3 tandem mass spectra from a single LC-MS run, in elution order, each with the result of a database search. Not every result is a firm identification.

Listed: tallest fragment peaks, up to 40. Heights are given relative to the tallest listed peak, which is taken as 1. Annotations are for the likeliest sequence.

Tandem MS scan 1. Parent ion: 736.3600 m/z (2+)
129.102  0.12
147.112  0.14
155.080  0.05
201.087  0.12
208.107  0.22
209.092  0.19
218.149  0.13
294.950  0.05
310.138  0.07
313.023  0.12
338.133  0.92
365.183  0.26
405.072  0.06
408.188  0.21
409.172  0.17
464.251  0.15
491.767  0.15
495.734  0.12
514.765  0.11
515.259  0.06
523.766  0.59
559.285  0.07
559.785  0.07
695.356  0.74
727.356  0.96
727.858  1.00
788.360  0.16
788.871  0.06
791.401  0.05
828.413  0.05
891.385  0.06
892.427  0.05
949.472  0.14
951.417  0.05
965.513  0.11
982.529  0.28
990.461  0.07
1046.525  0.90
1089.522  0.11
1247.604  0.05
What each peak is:
| m/z | ion |
|---|---|
| 147.112 | y1 +K |
| 218.149 | y2 +A |
| 365.183 | y3 +M[Oxidation] |
| 464.251 | y4 +V |
| 791.401 | y7 +NNV |
| 949.472 | y9 +GT |
| 1046.525 | y10 +P |
| 523.766 | y10²⁺ |
| 559.285 | y11²⁺ +A |
| 129.102 | y1-H2O |
| 982.529 | y10-CH4SO |
| 491.767 | y10-CH4SO²⁺ |
| 514.765 | y10-H2O²⁺ |
| 208.107 | b2-H2O |
| 209.092 | b2-NH3 |
| 338.133 | b3-NH3 |
| 408.188 | b4-H2O |
| 409.172 | b4-NH3 |
| 891.385 | b9-H2O |
| 990.461 | b10-H2O |
| 1089.522 | b11-H2O |
| 727.356 | prec-H2O²⁺ |
| 155.080 | internal PG |
| 201.087 | internal EA |
| 559.785 | y11²⁺+i |
| 727.858 | prec-H2O²⁺+i |
Putative peptide: QPEAPGTNNVVM[Oxidation]AK
Estimated probability: 99%
Could also be: none in contention

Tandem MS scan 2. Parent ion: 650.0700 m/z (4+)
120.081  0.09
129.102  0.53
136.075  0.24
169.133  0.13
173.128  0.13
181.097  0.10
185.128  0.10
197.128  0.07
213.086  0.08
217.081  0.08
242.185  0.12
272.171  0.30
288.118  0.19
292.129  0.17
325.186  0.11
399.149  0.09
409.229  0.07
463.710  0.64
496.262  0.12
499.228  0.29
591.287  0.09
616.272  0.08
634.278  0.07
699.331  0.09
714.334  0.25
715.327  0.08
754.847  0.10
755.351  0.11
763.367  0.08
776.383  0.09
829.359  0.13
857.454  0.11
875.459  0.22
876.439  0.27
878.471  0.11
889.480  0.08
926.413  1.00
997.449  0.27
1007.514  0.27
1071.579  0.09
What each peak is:
| m/z | ion |
|---|---|
| 272.171 | y2 +PR |
| 409.229 | y3 +H |
| 496.262 | y4 +S |
| 714.334 | y6 +SM |
| 829.359 | y7 +D |
| 926.413 | y8 +P |
| 463.710 | y8²⁺ |
| 997.449 | y9 +A |
| 499.228 | y9²⁺ |
| 591.287 | y11²⁺ +AL |
| 699.331 | y13²⁺ +SE |
| 242.185 | b2 +LK |
| 875.459 | b9 |
| 1071.579 | b11 +PV |
| 754.847 | y14-H2O²⁺ |
| 857.454 | b9-H2O |
| 876.439 | b18-NH3²⁺ |
| 169.133 | internal PV-CO |
| 185.128 | internal AL |
| 197.128 | internal PV |
| 213.086 | internal PD |
| 217.081 | internal Q[Deamidated]S |
| 288.118 | internal SEA |
| 292.129 | internal SFG |
| 120.081 | Imm-F |
| 755.351 | y14-H2O²⁺+i |
Putative peptide: LKPSASFGSPVQ[Deamidated]SEALAPDSMSHPR
Estimated probability: 65%
Could also be: LKPSASFGSPVQSEALAPDSMSHPR with an M+1 precursor (confidence 35%)

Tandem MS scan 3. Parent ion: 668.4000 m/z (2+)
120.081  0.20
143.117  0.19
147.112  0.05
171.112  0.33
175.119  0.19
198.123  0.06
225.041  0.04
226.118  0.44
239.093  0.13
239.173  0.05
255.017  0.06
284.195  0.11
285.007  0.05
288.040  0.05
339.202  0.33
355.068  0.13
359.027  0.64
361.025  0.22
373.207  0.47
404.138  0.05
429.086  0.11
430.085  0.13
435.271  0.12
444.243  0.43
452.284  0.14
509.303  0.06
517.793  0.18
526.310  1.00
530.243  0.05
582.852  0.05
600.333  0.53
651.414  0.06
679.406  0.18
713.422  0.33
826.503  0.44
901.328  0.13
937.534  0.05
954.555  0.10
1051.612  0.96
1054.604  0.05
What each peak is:
| m/z | ion |
|---|---|
| 147.112 | y1 +K |
| 373.207 | y3 +PE |
| 444.243 | y4 +A |
| 600.333 | y6 +GV |
| 713.422 | y7 +L |
| 826.503 | y8 +L |
| 954.555 | y9 +Q |
| 1051.612 | y10 +P |
| 526.310 | y10²⁺ |
| 582.852 | y11²⁺ +L |
| 171.112 | b2 +GL |
| 284.195 | b3 +L |
| 509.303 | b5 +PQ |
| 937.534 | y9-NH3 |
| 517.793 | y10-NH3²⁺ |
| 143.117 | a2 |
| 198.123 | internal PQ-CO |
| 226.118 | internal PQ |
| 339.202 | internal LPQ |
| 452.284 | internal LLPQ |
Putative peptide: GLLPQLLGVAPEK with an M+1 precursor
Estimated probability: 90%
Could also be: none in contention

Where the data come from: The sample is from Homo sapiens. Enzymatic digestion was performed using trypsin. Fragmented using HCD.